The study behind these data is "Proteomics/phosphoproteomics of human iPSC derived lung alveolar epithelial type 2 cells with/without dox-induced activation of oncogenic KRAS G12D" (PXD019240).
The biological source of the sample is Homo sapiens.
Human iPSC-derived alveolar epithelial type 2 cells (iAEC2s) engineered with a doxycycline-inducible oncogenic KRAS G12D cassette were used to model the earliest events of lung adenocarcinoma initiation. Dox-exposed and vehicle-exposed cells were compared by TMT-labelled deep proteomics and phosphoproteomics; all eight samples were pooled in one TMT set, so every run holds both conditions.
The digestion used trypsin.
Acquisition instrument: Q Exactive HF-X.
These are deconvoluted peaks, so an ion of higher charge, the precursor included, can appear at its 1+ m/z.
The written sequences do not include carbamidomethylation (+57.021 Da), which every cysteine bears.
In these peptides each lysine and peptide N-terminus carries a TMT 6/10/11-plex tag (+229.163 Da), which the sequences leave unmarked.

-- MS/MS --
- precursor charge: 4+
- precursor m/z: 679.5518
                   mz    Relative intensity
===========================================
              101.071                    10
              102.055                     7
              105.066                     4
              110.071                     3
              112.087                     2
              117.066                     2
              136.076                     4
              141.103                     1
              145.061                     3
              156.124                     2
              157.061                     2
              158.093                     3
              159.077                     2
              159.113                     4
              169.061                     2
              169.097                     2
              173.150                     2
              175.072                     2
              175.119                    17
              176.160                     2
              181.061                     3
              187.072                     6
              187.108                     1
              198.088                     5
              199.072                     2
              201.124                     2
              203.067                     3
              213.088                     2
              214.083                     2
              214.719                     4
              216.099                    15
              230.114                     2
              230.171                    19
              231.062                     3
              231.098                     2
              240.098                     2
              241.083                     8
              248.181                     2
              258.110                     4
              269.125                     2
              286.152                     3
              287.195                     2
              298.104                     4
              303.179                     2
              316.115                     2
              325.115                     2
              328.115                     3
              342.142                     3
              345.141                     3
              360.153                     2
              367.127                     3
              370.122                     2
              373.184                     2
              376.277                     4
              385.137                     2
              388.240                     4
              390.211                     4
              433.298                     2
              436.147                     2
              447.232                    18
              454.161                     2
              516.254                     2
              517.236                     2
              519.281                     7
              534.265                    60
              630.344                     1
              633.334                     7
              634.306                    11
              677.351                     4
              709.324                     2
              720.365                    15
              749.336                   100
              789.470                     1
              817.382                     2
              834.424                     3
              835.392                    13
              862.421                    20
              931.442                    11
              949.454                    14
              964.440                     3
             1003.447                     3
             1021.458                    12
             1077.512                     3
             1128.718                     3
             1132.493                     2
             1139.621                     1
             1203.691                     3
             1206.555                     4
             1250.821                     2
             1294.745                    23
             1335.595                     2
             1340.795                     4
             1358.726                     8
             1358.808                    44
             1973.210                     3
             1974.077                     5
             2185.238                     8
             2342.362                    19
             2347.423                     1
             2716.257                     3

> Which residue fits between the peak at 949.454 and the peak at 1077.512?
Gap of 128.058 observed, consistent with residue mass 128.059 for glutamine (Q).

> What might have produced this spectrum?
1) GTMDDISQEEGSSQGEDSVSGSQR [99%]

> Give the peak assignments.
749.34: b5, 534.27: y5, 862.42: b6, 230.17: intact tag, 447.23: y4, 175.12: y1, 720.37: y7, 216.10: internal SQ, 949.45: b7, 835.39: y8, 1021.46: y10, 634.31: b4, 931.44: b7-H2O, 101.07: immonium Q, 633.33: y6, 519.28: b3, 102.06: immonium E, 187.07: internal EG, 198.09: internal SQ-H2O, 388.24: b2, 298.10: internal EEG-H2O, 258.11: internal QE, 1206.56: b9, 159.11: internal SV-CO, 390.21: y3, 345.14: internal SQE, 1077.51: b8, 158.09: y1-NH3, 286.15: y2-NH3, 834.42: a6, 145.06: internal GS, 203.07: internal DS, 964.44: y9, 1003.45: y10-H2O, 231.06: internal DD, 201.12: internal IS, 517.24: y5-NH3, 240.10: internal QE-H2O, 303.18: y2, 159.08: internal EG-CO, 169.10: internal SV-H2O, 373.18: y3-NH3, 157.06: internal SS-H2O, 112.09: immonium R-NH3, 360.15: internal GSSQ, 516.25: y5-H2O, 287.20: b1, 169.06: internal EG-H2O, 230.11: internal QE-CO, 817.38: y8-H2O, 175.07: internal SS, 316.12: internal EEG, 1335.60: b10, 1132.49: y11-NH3, 117.07: internal GS-CO, 187.11: internal SV